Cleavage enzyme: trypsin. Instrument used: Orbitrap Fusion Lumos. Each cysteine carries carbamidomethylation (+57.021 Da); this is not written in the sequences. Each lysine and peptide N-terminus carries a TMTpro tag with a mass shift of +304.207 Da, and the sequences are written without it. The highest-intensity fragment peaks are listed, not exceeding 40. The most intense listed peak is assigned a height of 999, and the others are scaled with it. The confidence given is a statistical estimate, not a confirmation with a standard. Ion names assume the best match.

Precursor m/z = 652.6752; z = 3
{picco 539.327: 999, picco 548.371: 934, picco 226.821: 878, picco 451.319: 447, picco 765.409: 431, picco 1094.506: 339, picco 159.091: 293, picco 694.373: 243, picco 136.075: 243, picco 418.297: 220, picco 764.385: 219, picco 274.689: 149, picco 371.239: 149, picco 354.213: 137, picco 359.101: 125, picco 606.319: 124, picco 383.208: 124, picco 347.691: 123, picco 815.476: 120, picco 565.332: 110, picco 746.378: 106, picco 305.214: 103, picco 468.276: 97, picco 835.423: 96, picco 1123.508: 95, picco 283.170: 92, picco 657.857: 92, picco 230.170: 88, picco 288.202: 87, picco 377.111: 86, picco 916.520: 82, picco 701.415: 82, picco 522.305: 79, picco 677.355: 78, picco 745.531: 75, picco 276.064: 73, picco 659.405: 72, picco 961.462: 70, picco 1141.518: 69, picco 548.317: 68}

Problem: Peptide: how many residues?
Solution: Number of residues: 12.

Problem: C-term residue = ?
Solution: It is lysine (K).

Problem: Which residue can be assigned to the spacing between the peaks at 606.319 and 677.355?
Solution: The spacing comes out at 71.036. That corresponds to alanine (A), residue mass 71.037.

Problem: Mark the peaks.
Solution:
451.319 y1
548.371 y2
274.689 y2++
606.319 b2
677.355 b3
764.385 b4
835.423 b5
1094.506 b8
659.405 y3-NH3
746.378 b4-H2O
961.462 b7-H2O
159.091 Imm-W
305.214 intact tag

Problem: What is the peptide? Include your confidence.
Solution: WDASAGSDWQPK
How sure: 99%
Further peaks fit a co-eluting peptide: LM[Oxidation]EACDTYIPAPVR (3+), giving y3 371.239, y5 539.327, b2 565.332, b3 694.373, b4 765.409, y7 815.476, y8 916.520, b7 1141.518